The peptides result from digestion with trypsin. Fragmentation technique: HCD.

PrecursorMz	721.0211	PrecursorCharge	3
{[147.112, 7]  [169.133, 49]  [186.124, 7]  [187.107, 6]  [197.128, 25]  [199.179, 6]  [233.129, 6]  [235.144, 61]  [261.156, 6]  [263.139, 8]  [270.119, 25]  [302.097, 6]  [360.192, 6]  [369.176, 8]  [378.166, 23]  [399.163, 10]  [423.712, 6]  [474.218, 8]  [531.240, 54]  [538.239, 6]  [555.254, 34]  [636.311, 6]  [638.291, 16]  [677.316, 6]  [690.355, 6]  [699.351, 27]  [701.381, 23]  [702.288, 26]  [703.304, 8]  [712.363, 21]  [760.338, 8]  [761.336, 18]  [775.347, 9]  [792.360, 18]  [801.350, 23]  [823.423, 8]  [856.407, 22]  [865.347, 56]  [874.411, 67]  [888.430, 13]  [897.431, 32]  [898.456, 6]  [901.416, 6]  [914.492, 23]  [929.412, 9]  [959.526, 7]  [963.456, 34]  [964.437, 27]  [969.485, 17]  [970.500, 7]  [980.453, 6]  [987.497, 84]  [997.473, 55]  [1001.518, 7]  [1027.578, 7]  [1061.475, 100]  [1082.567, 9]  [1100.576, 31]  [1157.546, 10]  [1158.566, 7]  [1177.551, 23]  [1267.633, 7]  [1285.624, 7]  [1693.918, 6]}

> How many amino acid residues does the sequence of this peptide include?
Residues: 19.

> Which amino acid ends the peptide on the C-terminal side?
N = asparagine.

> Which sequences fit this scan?
VKDDSESLLLPVYM[Oxidation]GVEHN (prob. 99%)

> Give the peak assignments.
169.133  internal PV-CO
197.128  internal PV
235.144  internal VY-CO
263.139  internal VY
270.119  y2
360.192  internal PVY
399.163  y3
531.240  y9++
555.254  y5
638.291  y6-CH4SO
702.288  y6
761.336  b7
801.350  y7-CH4SO
823.423  b15-H2O++
856.407  b8-H2O
865.347  y7
874.411  b8
901.416  y16-NH3++
964.437  y8
969.485  b9-H2O
987.497  b9
997.473  y9-CH4SO
1061.475  y9
1082.567  b10-H2O
1100.576  b10
1157.546  y10-NH3

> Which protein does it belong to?
Major outer membrane protein (Bd0427, Q6MQN4, Bdellovibrio bacteriovorus), residues 259 to 277.